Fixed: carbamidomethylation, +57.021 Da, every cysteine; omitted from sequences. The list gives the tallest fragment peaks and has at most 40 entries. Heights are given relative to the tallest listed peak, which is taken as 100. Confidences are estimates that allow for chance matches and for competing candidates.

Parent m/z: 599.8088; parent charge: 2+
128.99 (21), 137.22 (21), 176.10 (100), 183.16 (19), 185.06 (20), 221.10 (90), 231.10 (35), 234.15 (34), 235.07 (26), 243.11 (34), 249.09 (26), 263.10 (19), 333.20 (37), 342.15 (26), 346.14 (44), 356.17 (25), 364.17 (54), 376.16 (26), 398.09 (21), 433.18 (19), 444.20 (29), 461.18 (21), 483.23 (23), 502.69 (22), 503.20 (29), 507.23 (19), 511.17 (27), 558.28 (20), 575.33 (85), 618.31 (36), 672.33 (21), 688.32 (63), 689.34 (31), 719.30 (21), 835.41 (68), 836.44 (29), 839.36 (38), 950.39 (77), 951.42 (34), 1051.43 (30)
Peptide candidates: {"FTDFLNQVSK": "confident, 99%"}
PTMs: none
Theoretical neutral mass: 1197.6030 Da
Intensity explained: 62%
Bonds covered: 8 of 9
Protein match: Amino acid adenylation domain (Tery_2968, Q110E8)
Protein's organism: Trichodesmium erythraeum
Neutral mass: 1197.603 Da
Order not fixed by the main ion series: S9-K10
Fragment matches: 234.15: y2 +SK, 333.20: y3 +V, 461.18: y4 +Q, 575.33: y5 +N, 688.32: y6 +L, 835.41: y7 +F, 950.39: y8 +D, 1051.43: y9 +T, 249.09: b2 +FT, 364.17: b3 +D, 511.17: b4 +F, 128.99: y1-H2O, 444.20: y4-NH3, 558.28: y5-NH3, 231.10: b2-H2O, 346.14: b3-H2O, 221.10: a2, 483.23: a4, 689.34: y6 isotope, 836.44: y7 isotope, 951.42: y8 isotope

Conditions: Sample species: Trichodesmium erythraeum IMS101. Conditions of this sample: strain: IMS101. For digestion, trypsin was used. Measured on Orbitrap Fusion. Expect fragment mass errors of up to 0.5 m/z.